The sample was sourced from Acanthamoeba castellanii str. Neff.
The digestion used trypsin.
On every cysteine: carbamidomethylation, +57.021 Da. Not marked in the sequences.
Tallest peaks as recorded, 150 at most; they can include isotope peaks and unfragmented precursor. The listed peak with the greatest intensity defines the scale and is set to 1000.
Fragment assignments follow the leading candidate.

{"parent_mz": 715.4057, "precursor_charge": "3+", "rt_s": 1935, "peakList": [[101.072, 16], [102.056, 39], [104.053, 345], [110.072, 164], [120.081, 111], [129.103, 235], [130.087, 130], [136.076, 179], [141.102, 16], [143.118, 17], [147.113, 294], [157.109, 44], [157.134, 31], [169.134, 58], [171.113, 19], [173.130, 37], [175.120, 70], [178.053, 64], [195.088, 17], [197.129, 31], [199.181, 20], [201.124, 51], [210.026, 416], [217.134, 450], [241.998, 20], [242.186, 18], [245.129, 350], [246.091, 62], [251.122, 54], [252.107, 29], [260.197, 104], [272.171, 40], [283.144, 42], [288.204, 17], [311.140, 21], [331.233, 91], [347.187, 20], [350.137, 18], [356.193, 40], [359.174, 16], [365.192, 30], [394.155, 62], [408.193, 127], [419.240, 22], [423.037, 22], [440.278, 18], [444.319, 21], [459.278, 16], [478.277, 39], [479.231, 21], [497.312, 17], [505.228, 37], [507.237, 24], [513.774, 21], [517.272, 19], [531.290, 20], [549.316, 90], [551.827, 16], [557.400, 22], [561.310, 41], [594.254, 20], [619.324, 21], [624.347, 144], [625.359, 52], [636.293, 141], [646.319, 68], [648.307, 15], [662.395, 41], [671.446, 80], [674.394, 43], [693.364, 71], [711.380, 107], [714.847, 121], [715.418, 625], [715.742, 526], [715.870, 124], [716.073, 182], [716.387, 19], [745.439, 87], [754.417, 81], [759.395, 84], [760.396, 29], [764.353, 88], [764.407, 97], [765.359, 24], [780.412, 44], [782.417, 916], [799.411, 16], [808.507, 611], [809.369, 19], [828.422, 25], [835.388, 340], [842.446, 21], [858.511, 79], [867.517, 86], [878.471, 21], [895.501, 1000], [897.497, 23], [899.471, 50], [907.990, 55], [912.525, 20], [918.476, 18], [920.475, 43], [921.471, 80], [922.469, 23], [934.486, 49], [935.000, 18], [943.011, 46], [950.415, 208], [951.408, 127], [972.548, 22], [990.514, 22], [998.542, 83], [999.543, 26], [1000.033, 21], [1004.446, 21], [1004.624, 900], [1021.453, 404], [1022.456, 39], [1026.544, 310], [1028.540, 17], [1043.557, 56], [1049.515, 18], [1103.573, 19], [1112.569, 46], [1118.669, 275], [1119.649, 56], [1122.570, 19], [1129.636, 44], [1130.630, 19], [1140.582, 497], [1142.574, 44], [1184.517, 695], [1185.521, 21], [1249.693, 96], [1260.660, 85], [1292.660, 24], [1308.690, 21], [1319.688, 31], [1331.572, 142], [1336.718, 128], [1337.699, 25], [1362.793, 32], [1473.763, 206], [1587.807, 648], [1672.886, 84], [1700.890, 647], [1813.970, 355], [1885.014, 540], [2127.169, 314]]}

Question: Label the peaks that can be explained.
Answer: y1 +K (147.11); y2 +L (260.20); y3 +A (331.23); y4 +L (444.32); y5 +I (557.40); y6 +N (671.45); y7 +H (808.51); y9 +PV (1004.62); y10 +N (1118.67); y11 2+ +M (625.36); y12 +L (1362.79); b6 (624.35); b7 +S (711.38); b7 2+ (356.19); b8 +A (782.42); b9 +L (895.50); b10 +M (1026.54); b10 2+ (513.77); b11 +N (1140.58); b12 2+ +P (619.32); b14 +VH (1473.76); b15 +N (1587.81); b16 +I (1700.89); b17 +L (1813.97); b18 +A (1885.01); b18 2+ (943.01); y1-H2O (129.10); y1-NH3 (130.09); y2-H2O (242.19); b3-H2O 2+ (175.12); b7-H2O (693.36); b7-H2O 2+ (347.19); b8-H2O (764.41); b9-NH3 (878.47); b11-H2O (1122.57); b13-NH3 (1319.69); a8 (754.42); a10 (998.54); a16 (1672.89); int PV-CO (169.13); int PV (197.13); int MN (246.09); int LMN (359.17); int HNI (365.19); int HNIL (478.28); int PVHNIL (674.39); M immonium (104.05); H immonium (110.07); a10 13C (999.54)

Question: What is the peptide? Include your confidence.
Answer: RPIAADSALMNPVHNILALK
Estimated confidence: firm

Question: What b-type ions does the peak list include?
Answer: b6, b7, b8, b9, b10, b11, b12, b14, b15, b16, b17 and b18.

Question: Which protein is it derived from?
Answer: Clathrin heavy chain (ACA1_167070, L8H0U7), residues 63 to 82.

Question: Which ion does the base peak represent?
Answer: It is b9 at m/z 895.501: the first 9 residues (RPIAADSAL), charge 1+.

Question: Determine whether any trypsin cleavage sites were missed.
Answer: None were missed.